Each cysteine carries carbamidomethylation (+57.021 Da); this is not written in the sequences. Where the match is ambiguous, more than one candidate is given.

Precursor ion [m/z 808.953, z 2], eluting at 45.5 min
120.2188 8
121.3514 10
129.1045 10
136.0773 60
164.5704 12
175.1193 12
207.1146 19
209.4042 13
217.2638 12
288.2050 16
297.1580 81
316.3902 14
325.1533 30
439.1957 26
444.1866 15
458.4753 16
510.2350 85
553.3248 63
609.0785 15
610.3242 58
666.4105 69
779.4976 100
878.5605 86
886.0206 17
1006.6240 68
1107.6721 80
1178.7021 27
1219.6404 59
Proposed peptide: [-17.0265]-QGGVNATQVLIQHLR - confident, 99%
Molecular formula: C70H117N23O21 | Monoisotopic mass: 1615.8794 Da | Matched intensity: 69% | Species: Homo sapiens
What each peak is: y1 = 175.1193; y2 = 288.2050; a4 = 297.1580; b4 = 325.1533; b5 = 439.1957; b6 = 510.2350; y4 = 553.3248; y5 = 666.4105; y6 = 779.4976; y7 = 878.5605; y8 = 1006.6240; y9 = 1107.6721; y10 = 1178.7021

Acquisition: In terms of species, the sample is from Homo sapiens. For digestion, trypsin was used. Fragmentation by HCD.